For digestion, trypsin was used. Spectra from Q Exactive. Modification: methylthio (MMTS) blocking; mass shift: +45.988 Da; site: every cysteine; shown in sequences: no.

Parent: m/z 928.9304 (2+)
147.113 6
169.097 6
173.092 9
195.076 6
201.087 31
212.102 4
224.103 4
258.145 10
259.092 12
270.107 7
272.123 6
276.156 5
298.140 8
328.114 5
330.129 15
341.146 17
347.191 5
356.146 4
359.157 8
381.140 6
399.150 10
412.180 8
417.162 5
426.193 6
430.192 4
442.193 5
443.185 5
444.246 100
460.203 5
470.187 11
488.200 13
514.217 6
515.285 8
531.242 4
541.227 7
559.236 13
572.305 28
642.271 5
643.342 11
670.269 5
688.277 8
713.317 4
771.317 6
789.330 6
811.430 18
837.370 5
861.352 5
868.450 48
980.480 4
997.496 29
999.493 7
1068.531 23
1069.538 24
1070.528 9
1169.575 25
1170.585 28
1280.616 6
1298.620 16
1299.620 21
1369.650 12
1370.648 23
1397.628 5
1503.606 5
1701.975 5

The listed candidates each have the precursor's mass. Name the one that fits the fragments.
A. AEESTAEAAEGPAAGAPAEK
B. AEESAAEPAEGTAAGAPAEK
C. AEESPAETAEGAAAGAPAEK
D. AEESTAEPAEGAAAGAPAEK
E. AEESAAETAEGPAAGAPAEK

E = AEESAAETAEGPAAGAPAEK.

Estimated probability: 0.99
Labelled peaks:
y4 444.246
y10 868.450
b2 201.087
y11 997.496
y13 iso1 1170.585
y6 572.305
y13 1169.575
y12 iso1 1069.538
y12 1068.531
y14 iso1 1299.620
y9 811.430
y14 1298.620
b3 330.129
b5 488.200
b6 559.236
int(EE) 259.092
y15 1369.650
b5-H2O 470.187
y7 643.342
y2-H2O 258.145
b4-H2O 399.150
a2 173.092
int(PAE) 298.140
int(ESAA) 359.157
y5 515.285
b7 688.277
b6-H2O 541.227
b8-H2O 771.317
b8 789.330
y14-H2O 1280.616
int(AAE) 272.123
int(PA) 169.097
y1 147.113
b4 417.162
y2 276.156
a5 460.203
b7-H2O 670.269
y3 347.191
a6 531.242